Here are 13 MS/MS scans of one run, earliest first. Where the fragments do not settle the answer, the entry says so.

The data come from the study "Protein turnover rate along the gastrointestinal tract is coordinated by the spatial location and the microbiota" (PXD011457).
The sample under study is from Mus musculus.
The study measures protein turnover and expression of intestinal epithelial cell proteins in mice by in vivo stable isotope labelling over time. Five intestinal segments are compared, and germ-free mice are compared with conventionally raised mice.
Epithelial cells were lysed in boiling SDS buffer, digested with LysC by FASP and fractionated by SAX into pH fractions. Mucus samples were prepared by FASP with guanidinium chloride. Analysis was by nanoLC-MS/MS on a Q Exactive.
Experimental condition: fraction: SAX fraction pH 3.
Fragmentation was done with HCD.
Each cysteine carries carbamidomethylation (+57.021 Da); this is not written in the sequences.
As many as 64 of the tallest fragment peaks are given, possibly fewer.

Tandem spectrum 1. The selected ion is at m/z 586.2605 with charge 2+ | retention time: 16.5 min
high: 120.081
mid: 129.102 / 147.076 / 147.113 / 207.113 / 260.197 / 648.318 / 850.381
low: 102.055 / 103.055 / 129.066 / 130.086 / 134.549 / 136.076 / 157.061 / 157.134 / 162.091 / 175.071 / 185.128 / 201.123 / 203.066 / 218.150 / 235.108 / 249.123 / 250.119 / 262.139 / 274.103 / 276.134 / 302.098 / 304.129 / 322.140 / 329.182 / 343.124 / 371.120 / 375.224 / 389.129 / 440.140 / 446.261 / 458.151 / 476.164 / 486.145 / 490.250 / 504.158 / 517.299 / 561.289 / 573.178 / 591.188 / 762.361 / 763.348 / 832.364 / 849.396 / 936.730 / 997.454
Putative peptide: SSFSN(+0.98)SADDIK - firm, 98%
Modified residues: deamidation on N5 | Cleavages seen: 9 of 10 | Measured neutral mass: 1170.506 Da
Fragment assignments:
Imm-F 120.081
y1-H2O 129.102
y1-NH3 130.086
a2 147.076
y1 147.113
b2-H2O 157.061
b2 175.071
SN(+0.98) internal 203.066
SF-CO internal 207.113
SF internal 235.108
y2 260.197
N(+0.98)SA internal 274.103
ADD internal 302.098
b3-H2O 304.129
b3 322.140
y3 375.224
N(+0.98)SAD internal 389.129
y4 490.250
y5 561.289
y6 648.318
y7 763.348
y8-H2O 832.364
y8 850.381
y9 997.454

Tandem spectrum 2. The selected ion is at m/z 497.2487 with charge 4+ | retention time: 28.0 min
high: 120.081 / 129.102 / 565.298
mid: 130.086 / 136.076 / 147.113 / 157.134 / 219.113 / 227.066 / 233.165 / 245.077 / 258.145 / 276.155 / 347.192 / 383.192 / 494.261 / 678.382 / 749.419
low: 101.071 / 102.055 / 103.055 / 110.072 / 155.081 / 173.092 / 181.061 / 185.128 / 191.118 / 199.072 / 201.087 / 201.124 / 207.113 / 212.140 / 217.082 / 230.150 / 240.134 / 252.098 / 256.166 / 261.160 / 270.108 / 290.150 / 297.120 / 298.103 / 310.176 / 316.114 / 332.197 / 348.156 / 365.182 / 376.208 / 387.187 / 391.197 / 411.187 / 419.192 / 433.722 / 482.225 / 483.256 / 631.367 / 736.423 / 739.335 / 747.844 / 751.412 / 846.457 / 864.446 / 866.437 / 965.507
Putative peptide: FLTKGDNNEVDDRGLYK via the M+2 peak - fair, 75%; FLTKGDN(+0.98)NEVDDRGLYK via the M+1 peak - speculative, 5%; FLTKGDNN(+0.98)EVDDRGLYK via the M+1 peak - speculative, 5%
Measured neutral mass: 1984.966 Da (M+2 peak)
Fragment assignments (top candidate):
Imm-E 102.055
Imm-F 120.081
y1-H2O 129.102
y1-NH3 130.086
Imm-Y 136.076
y1 147.113
a2 233.165
b2 261.160
y2 310.176
y6 2+ 376.208
y7 2+ 433.722
y8 2+ 483.256
y13-NH3 2+ 739.335
y13 2+ 747.844
y6 751.412
y7 866.437
y8 965.507

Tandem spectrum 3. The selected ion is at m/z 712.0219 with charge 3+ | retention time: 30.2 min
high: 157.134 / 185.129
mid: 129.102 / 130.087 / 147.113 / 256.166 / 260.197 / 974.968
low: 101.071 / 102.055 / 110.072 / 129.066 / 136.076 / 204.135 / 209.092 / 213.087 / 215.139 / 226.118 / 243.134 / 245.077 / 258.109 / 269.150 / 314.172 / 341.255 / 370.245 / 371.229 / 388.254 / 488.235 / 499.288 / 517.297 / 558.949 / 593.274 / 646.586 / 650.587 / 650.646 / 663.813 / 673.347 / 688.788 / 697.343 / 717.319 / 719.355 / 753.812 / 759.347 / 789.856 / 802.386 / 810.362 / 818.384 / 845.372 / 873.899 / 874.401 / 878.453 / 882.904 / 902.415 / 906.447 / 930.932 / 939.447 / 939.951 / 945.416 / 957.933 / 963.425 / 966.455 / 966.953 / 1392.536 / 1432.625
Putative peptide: ALALECERVKEDSDEQIK via the M+1 peak - firm, 99%
Modified residues: only the fixed ones | Cleavages seen: 10 of 17 | Measured neutral mass: 2133.044 Da (M+1 peak)
Fragment assignments:
Imm-Q 101.071
Imm-E 102.055
y1-H2O 129.102
y1-NH3 130.087
y1 147.113
a2 157.134
b2 185.129
LE-CO internal 215.139
LE internal 243.134
ED internal 245.077
b3 256.166
EQ internal 258.109
y2 260.197
ALE internal 314.172
y3-H2O 370.245
y3-NH3 371.229
y3 388.254
y4-H2O 499.288
y4 517.297
y6 719.355
y13 2+ 818.384
y14-H2O 2+ 873.899
y14-H2O 2+ 13C 874.401
y14 2+ 882.904
y15-NH3 2+ 930.932
y15 2+ 939.447
y15 2+ 13C 939.951
y8-H2O 945.416
y8 963.425
y16-NH3 2+ 966.455
y16-NH3 2+ 13C 966.953
y16 2+ 974.968

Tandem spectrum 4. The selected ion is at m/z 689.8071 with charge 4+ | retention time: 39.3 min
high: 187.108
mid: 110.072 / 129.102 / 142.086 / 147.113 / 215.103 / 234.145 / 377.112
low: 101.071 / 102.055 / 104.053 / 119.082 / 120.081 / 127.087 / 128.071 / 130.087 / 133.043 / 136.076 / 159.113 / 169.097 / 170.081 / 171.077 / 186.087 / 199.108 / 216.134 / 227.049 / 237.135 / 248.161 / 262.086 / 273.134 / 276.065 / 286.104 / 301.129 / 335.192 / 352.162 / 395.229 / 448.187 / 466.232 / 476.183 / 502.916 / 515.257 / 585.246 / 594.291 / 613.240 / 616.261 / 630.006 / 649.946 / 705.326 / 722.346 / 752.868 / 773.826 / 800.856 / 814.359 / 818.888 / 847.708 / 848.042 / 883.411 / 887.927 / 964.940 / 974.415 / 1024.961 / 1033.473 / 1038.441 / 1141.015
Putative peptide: DVTCDVHYENYRAHCIQQMTSK via the M+1 peak - firm, 99%
Modified residues: only the fixed ones | Cleavages seen: 12 of 21 | Measured neutral mass: 2755.199 Da (M+1 peak)
Fragment assignments:
Imm-Q 101.071
Imm-E 102.055
Imm-M 104.053
Imm-H 110.072
y1-H2O 129.102
y1-NH3 130.087
Imm-C(cam) 133.043
Imm-Y 136.076
y1 147.113
a2 187.108
b2 215.103
y2-H2O 216.134
y2 234.145
VH internal 237.135
TC internal 262.086
HY-CO internal 273.134
CD internal 276.065
HY internal 301.129
y3 335.192
DVH internal 352.162
TCD internal 377.112
a4 448.187
y4 466.232
b4 476.183
y5 594.291
y6-NH3 705.326
y6 722.346
y12-H2O 2+ 752.868
y13 2+ 818.888
y20 3+ 847.708
y20 3+ 13C 848.042
y14 2+ 883.411
y15 2+ 964.940
y16-NH3 2+ 1024.961
y16 2+ 1033.473

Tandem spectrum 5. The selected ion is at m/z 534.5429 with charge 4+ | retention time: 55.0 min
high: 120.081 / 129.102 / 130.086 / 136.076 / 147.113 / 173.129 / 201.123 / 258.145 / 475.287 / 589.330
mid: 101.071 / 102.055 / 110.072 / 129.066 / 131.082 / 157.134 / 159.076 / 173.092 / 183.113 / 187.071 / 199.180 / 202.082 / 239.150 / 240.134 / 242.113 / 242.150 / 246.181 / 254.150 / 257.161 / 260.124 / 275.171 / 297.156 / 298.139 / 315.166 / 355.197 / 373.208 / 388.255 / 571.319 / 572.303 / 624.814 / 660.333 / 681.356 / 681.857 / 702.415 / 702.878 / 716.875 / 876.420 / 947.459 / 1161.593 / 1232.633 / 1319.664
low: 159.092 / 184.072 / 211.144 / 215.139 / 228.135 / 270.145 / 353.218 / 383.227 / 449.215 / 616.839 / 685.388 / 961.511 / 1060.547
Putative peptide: ISATLKREFGEEALNSLQK via the M+1 peak - firm, 99%
Modified residues: none | Cleavages seen: 10 of 18 | Measured neutral mass: 2134.142 Da (M+1 peak)
Fragment assignments:
Imm-Q 101.071
Imm-E 102.055
Imm-F 120.081
y1-H2O 129.102
y1-NH3 130.086
SA-CO internal 131.082
y1 147.113
SA internal 159.076
AT internal 173.092
a2 173.129
b2-H2O 183.113
NS-H2O internal 184.072
GE internal 187.071
b2 201.123
NS internal 202.082
TL internal 215.139
LN internal 228.135
SAT-H2O internal 242.113
LQ internal 242.150
b3-H2O 254.150
y2-H2O 257.161
y2-NH3 258.145
SAT internal 260.124
y2 275.171
LNS-H2O internal 297.156
LNS internal 315.166
b4-H2O 355.197
b4 373.208
y3 388.255
y4 475.287
y5-H2O 571.319
y5-NH3 572.303
y5 589.330
b11 2+ 616.839
b12 2+ 681.356
b12 2+ 13C 681.857
y6-NH3 685.388
y6 702.415
b13 2+ 716.875

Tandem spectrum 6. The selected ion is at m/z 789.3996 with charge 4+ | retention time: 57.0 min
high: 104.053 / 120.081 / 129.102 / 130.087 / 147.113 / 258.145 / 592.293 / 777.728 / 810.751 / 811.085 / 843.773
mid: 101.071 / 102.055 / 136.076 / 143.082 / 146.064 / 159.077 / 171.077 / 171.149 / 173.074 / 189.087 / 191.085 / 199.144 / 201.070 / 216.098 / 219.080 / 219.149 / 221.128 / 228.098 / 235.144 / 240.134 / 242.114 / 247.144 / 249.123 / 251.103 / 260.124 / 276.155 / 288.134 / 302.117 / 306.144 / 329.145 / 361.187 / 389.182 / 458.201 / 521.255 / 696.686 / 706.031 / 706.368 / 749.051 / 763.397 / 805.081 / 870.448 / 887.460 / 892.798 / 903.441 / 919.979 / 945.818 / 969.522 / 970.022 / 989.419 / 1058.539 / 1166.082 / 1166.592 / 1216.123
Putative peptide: MSTGTFVVSQPLNYRGGARVEPVDASGTEK via the M+1 peak - good, 90%
Modified residues: none | Cleavages seen: 11 of 29 | Measured neutral mass: 3153.569 Da (M+1 peak)
Fragment assignments:
Imm-Q 101.071
Imm-E 102.055
Imm-M 104.053
Imm-F 120.081
y1-H2O 129.102
y1-NH3 130.087
Imm-Y 136.076
y1 147.113
TG internal 159.077
ST-H2O internal 171.077
VV-CO internal 171.149
ST internal 189.087
a2 191.085
VV internal 199.144
b2-H2O 201.070
SQ internal 216.098
b2 219.080
FV-CO internal 219.149
TF-CO internal 221.128
TGT-H2O internal 242.114
FV internal 247.144
TF internal 249.123
y2-H2O 258.145
TGT internal 260.124
y2 276.155
y6-NH3 2+ 288.134
b3-H2O 302.117
GTF internal 306.144
y5 521.255
y6 592.293
y20 3+ 706.031
y20 3+ 13C 706.368
y22 3+ 777.728
y23 3+ 810.751
y23 3+ 13C 811.085
y24 3+ 843.773
y25 3+ 892.798
y9 903.441
y20 2+ 1058.539
y22 2+ 1166.082
y22 2+ 13C 1166.592

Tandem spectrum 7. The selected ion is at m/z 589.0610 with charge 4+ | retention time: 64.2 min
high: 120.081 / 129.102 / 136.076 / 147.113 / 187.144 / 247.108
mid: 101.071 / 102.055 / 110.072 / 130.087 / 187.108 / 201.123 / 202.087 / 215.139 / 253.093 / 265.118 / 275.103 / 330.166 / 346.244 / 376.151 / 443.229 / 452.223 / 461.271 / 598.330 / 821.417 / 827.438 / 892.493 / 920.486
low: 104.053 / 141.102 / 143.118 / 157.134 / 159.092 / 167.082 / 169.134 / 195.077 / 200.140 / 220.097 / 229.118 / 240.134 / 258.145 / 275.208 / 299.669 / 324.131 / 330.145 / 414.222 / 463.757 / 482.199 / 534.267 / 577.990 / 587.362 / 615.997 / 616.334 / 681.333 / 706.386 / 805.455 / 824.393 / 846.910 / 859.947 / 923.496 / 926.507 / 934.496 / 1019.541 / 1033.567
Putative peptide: EYTLDVYRLSSVVTQHDAKK via the M+1 peak - good, 90%
Modified residues: none | Cleavages seen: 8 of 19 | Measured neutral mass: 2352.215 Da (M+1 peak)
Fragment assignments:
Imm-Q 101.071
a1 102.055
Imm-H 110.072
y1-H2O 129.102
y1-NH3 130.087
Imm-Y 136.076
y1 147.113
a2 265.118
b2-H2O 275.103
y2 275.208
y5 2+ 299.669
HDA internal 324.131
TLD internal 330.166
y3 346.244
b3-H2O 376.151
y7 2+ 414.222
HDAK internal 452.223
y4 461.271
y8 2+ 463.757
TQHD internal 482.199
DVYR internal 534.267
y5 598.330
y16 3+ 615.997
y16 3+ 13C 616.334
y7 827.438
y16 2+ 923.496
y8 926.507

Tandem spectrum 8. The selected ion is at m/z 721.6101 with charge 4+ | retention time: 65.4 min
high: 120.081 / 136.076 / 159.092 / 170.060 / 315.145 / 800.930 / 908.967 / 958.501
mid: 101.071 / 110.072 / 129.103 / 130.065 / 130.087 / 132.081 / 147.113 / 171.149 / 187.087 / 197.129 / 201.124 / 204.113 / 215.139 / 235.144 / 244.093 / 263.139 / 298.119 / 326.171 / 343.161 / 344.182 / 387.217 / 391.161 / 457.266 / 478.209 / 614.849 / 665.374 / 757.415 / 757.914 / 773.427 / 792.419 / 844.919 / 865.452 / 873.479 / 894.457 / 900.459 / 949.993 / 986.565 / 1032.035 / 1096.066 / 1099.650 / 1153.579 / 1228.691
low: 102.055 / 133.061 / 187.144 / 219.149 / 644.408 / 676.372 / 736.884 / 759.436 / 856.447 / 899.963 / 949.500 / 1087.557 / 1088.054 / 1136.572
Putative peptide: WQYVDQFVSESGGVRGGLGSPGNRTTK via the M+1 peak - firm, 99%
Modified residues: none | Cleavages seen: 13 of 26 | Measured neutral mass: 2882.411 Da (M+1 peak)
Fragment assignments:
Imm-Q 101.071
Imm-E 102.055
Imm-F 120.081
y1-H2O 129.103
y1-NH3 130.087
Imm-Y 136.076
y1 147.113
Imm-W 159.092
YV-CO internal 235.144
DQ internal 244.093
YV internal 263.139
b2-NH3 298.119
b2 315.145
VDQ internal 343.161
y7 2+ 387.217
DQF internal 391.161
b3 478.209
y6 676.372
y16 2+ 757.415
y16 2+ 13C 757.914
y7 773.427
y17-NH3 2+ 792.419
y17 2+ 800.930
y18-H2O 2+ 856.447
y18 2+ 865.452
y19-H2O 2+ 899.963
y9-NH3 900.459
y19 2+ 908.967
y20-H2O 2+ 949.500
y20-NH3 2+ 949.993
y20 2+ 958.501
y21 2+ 1032.035
y22-NH3 2+ 1087.557
y22-NH3 2+ 13C 1088.054
y22 2+ 1096.066
y23 2+ 1153.579

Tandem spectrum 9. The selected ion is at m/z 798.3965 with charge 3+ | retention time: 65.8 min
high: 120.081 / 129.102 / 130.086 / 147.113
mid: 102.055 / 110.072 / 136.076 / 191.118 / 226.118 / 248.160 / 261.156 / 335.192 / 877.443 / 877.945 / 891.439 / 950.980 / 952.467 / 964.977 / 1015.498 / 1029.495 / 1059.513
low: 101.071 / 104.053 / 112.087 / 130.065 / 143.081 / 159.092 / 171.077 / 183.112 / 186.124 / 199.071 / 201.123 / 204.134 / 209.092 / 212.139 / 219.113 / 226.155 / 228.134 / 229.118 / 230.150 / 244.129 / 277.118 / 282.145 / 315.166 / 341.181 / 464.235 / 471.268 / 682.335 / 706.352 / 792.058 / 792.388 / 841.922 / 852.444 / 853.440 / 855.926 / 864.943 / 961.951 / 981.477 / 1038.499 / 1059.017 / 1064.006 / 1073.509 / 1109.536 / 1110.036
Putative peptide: INSRFFSEGTNRMGLAFESTK via the M+1 peak - firm, 99%
Modified residues: none | Cleavages seen: 11 of 20 | Measured neutral mass: 2392.168 Da (M+1 peak)
Fragment assignments:
Imm-E 102.055
Imm-M 104.053
Imm-R-NH3 112.087
Imm-F 120.081
y1-H2O 129.102
y1-NH3 130.086
y1 147.113
AF-CO internal 191.118
AF internal 219.113
b2 228.134
y2-H2O 230.150
y2 248.160
FE internal 277.118
b3 315.166
y3 335.192
y4 464.235
b4 471.268
y6 682.335
y13 2+ 706.352
prec-H2O 3+ 792.058
prec-NH3 3+ 792.388
b15 2+ 855.926
b16 2+ 891.439
b17 2+ 964.977
b8 981.477
b18 2+ 1029.495
b9 1038.499
b19-H2O 2+ 1064.006

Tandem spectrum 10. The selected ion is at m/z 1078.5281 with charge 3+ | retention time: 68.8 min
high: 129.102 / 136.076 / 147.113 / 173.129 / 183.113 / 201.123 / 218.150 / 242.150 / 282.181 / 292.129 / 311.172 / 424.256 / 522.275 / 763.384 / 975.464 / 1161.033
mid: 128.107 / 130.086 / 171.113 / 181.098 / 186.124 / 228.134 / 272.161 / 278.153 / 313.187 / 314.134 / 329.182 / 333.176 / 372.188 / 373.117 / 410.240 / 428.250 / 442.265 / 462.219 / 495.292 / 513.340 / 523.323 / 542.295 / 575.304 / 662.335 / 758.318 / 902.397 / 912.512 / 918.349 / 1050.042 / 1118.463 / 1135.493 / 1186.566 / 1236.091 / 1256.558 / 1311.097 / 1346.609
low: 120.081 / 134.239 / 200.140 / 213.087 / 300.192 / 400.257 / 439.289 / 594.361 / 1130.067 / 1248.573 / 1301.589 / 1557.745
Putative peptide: VTVAGLAGKDPVQCSRDVMICPDTSLEDAK via the M+1 peak - firm, 99%
Modified residues: only the fixed ones | Cleavages seen: 15 of 29 | Measured neutral mass: 3232.562 Da (M+1 peak)
Fragment assignments:
y1-H2O 129.102
y1-NH3 130.086
y1 147.113
VA internal 171.113
a2 173.129
b2-H2O 183.113
GK internal 186.124
y2-H2O 200.140
b2 201.123
DP internal 213.087
y2 218.150
VQ internal 228.134
AGL internal 242.150
TVA internal 272.161
b3-H2O 282.181
b3 300.192
AGLA internal 313.187
PDT internal 314.134
TVAG internal 329.182
y3 333.176
AGKD internal 372.188
CPD internal 373.117
a5 400.257
b5-H2O 410.240
b5 428.250
y4 462.219
b6-H2O 523.323
y5 575.304
b7-H2O 594.361
y6 662.335
y7 763.384
b10 912.512
y9 975.464
y10-NH3 1118.463
y10 1135.493
y20 2+ 1161.033
y11 1248.573
y23 2+ 1311.097

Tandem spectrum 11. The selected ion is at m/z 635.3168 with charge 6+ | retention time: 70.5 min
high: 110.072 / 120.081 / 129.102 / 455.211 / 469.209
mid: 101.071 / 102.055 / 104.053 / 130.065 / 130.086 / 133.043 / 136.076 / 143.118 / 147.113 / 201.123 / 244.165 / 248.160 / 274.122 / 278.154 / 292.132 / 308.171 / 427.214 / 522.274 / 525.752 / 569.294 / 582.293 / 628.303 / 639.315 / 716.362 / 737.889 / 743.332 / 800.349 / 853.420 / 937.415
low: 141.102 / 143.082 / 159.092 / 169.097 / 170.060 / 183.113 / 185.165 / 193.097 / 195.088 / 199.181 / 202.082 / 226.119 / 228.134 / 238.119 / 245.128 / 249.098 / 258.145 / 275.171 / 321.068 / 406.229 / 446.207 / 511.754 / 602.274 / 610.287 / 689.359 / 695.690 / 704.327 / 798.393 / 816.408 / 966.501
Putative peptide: ERNIDDGHIININSMCGHRVPPQSVIHFYSATK via the M+1 peak - good, 90%; ERNIDDGHIININ(+0.98)SMCGHRVPPQSVIHFYSATK - speculative, 5%
Modified residues: only the fixed ones | Cleavages seen: 16 of 32 | Measured neutral mass: 3805.857 Da (M+1 peak)
Fragment assignments (top candidate):
Imm-Q 101.071
a1 102.055
Imm-M 104.053
Imm-H 110.072
Imm-F 120.081
y1-H2O 129.102
y1-NH3 130.086
Imm-C(cam) 133.043
Imm-Y 136.076
y1 147.113
GH internal 195.088
NS internal 202.082
PQ internal 226.119
NI internal 228.134
y2 248.160
GHI internal 308.171
y4 406.229
y7 2+ 427.214
INSM internal 446.207
b8 2+ 469.209
b9 2+ 525.752
y5 569.294
b10 2+ 582.293
b5 628.303
b11 2+ 639.315
y12 2+ 689.359
y6 716.362
y13 2+ 737.889
b6 743.332
b7 800.349
y7 853.420
b8 937.415
y8 966.501

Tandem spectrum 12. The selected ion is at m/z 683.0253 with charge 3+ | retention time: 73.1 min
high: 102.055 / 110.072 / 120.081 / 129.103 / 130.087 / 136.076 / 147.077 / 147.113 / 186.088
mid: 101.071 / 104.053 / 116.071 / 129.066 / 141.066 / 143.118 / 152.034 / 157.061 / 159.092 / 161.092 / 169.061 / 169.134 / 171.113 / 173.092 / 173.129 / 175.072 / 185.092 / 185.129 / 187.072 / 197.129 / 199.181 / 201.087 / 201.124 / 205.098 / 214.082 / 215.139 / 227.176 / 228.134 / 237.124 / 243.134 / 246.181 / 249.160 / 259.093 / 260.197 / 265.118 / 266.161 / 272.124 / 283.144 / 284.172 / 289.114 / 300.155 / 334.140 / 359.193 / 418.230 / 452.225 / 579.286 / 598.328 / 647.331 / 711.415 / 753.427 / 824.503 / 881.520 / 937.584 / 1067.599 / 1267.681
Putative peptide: SSGGLTYIAEWKGGLLEHK via the M+1 peak - good, 90%
Modified residues: none | Cleavages seen: 8 of 18 | Measured neutral mass: 2046.054 Da (M+1 peak)
Fragment assignments:
Imm-E 102.055
Imm-H 110.072
y1-H2O 129.103
y1-NH3 130.087
Imm-Y 136.076
a2 147.077
y1 147.113
b2-H2O 157.061
Imm-W 159.092
b2 175.072
b3-H2O 214.082
GGL internal 228.134
y2-H2O 266.161
y2 284.172
b4 289.114
b12 2+ 647.331
y7 753.427
y8 881.520
y9 1067.599
y11 1267.681

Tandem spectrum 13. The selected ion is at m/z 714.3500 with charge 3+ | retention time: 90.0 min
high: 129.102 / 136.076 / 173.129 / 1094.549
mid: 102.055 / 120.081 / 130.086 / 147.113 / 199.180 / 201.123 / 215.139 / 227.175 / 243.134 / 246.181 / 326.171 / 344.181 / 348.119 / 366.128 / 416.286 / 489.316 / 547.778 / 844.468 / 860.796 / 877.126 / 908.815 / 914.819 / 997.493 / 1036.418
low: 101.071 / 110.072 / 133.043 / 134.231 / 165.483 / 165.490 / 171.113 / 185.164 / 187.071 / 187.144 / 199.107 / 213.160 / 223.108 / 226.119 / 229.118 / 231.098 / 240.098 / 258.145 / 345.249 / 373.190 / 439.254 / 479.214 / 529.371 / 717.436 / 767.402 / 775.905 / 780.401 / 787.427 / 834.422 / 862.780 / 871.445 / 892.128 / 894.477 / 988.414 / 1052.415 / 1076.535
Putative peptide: SICREMSGDLEQGM(+15.99)LAVVK via the M+2 peak - tentative, 45%; SICREM(+15.99)SGDLEQGMLAVVK via the M+2 peak - tentative, 40%
Measured neutral mass: 2140.028 Da (M+2 peak)
Fragment assignments (top candidate):
Imm-Q 101.071
Imm-E 102.055
y1-H2O 129.102
y1-NH3 130.086
Imm-C(cam) 133.043
y1 147.113
y3 2+ 173.129
b2 201.123
y2 246.181
y3 345.249
EMS internal 348.119
y4 416.286
y5 529.371
y8-NH3 844.468
b9 1036.418